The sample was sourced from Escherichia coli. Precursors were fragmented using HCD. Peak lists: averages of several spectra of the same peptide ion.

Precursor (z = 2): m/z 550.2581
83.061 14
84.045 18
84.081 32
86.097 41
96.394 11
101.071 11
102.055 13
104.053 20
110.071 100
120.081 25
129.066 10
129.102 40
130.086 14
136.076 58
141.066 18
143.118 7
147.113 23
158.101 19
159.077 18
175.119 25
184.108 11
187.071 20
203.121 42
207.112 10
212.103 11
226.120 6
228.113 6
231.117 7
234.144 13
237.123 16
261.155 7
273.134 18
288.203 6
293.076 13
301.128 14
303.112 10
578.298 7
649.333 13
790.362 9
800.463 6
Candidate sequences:
1) GETYAC[+57.0215]ALSK (prob. 0.99)
Chemical formula: C46H74N12O17S | Share of listed intensity explained: 42% | Cleavages seen: 5 of 9 | Protein: Asparagine--tRNA ligase (asnS, P0A8M0) | Position in protein: 216-225
Identified fragments: 136.076 [Y immonium] | 86.097 [L/I immonium] | 129.102 [y1-H2O] | 84.081 [K-NH3 immonium] | 147.113 [y1] | 187.071 [b2] | 84.045 [E-H2O immonium] | 159.077 [a2] | 130.086 [y1-NH3] | 649.333 [y6] | 234.144 [y2] | 102.055 [E immonium] | 303.112 [internal AC[+57.0215]A] | 578.298 [y5]